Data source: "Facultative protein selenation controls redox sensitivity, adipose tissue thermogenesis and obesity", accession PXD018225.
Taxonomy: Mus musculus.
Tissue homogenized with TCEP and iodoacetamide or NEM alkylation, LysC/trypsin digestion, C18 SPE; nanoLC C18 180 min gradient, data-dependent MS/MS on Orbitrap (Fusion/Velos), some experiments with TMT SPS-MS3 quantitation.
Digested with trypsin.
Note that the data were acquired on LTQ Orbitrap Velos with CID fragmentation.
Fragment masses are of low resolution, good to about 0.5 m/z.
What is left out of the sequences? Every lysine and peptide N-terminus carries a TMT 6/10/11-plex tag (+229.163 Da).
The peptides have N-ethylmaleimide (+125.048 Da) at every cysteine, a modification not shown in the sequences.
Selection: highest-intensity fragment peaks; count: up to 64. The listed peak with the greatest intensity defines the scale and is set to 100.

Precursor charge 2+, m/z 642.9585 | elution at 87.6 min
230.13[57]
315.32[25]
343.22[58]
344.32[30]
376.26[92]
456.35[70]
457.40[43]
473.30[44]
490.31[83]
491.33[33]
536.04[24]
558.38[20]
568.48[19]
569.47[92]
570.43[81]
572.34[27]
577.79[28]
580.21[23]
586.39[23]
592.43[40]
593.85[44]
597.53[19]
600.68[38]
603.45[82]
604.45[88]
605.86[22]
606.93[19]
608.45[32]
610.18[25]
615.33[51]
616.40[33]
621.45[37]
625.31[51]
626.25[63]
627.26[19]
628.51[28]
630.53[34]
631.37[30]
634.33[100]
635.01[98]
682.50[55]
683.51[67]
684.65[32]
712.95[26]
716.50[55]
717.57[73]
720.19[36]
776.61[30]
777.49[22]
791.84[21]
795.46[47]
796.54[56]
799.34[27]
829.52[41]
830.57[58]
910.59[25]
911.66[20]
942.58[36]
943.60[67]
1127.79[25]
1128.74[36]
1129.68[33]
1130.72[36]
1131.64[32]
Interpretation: LLLLLNK - weak; ILLIINK - weak
Mass alone cannot separate the I and L versions.
Observed mass: 1283.902 Da
Peak annotations under the best match: 634.33 precursor-H2O^2+, 376.26 y1, 569.47 b3, 490.31 y2, 603.45 y3, 456.35 b2, 343.22 b1, 716.50 y4, 682.50 b4, 829.52 y5, 942.58 y6, 491.33 y2 isotope, 315.32 a1, 586.39 y3-NH3